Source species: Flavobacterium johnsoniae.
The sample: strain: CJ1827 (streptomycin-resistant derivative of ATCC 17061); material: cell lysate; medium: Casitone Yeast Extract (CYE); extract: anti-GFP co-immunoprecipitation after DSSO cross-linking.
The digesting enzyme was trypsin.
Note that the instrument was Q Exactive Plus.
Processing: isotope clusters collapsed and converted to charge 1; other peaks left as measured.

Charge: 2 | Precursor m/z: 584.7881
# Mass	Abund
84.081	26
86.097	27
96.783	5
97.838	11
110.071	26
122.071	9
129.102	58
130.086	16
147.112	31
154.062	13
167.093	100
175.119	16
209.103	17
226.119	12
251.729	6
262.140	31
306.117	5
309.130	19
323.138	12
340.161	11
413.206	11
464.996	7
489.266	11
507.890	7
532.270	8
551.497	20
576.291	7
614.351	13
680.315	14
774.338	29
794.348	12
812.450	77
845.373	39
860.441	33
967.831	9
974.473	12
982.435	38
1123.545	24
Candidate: H(cam)NGSVQNIDK
Probability correct: 50%
Competing matches: (cam)-HNGSVQNIDK, 40%
Same sequence; the site is what is uncertain.
Observed mass: 1167.562 Da
Interpreted peaks (top candidate): y1 at 147.112 | y2 at 262.140 | y4 at 489.266 | y8 at 860.441 | y9 at 974.473 | b2 at 309.130 | b6 at 680.315 | b7 at 794.348 | y1-18 at 129.102 | y1-17 at 130.086 | a1 at 167.093 | imm K-17 at 84.081 | imm L/I at 86.097 | imm H at 110.071